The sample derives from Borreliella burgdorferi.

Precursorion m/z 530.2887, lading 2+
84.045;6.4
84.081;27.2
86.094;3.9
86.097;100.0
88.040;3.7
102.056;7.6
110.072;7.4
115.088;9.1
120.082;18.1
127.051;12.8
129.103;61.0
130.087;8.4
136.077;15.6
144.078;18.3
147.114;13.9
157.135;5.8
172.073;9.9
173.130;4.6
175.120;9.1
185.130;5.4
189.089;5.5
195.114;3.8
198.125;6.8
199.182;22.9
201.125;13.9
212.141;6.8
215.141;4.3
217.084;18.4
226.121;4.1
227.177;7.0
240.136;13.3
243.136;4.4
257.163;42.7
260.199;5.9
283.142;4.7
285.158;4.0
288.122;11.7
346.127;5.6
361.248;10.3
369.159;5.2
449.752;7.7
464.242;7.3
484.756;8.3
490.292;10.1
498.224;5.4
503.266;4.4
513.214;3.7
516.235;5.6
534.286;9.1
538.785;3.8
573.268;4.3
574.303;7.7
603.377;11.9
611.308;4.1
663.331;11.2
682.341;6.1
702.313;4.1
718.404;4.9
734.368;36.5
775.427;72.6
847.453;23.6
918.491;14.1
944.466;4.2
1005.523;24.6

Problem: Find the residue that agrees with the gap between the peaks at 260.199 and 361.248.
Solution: The distance between the peaks is 101.049, which fits the residue mass of threonine (T), 101.048.

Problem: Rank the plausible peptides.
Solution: (ac)-NKERETIK
Probability: 90%

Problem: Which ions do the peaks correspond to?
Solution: 84.045 is immonium E-H2O, 84.081 is immonium K-NH3, 86.097 is immonium L/I, 102.056 is immonium E, 129.103 is y(1)-H2O, 130.087 is y(1)-NH3, 147.114 is y(1), 257.163 is a(2), 260.199 is y(2), 285.158 is b(2), 361.248 is y(3), 490.292 is y(4)

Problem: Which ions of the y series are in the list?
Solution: y1, y2, y3 and y4.

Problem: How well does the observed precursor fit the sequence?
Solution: Computed m/z 530.2933, giving -8.7 ppm error.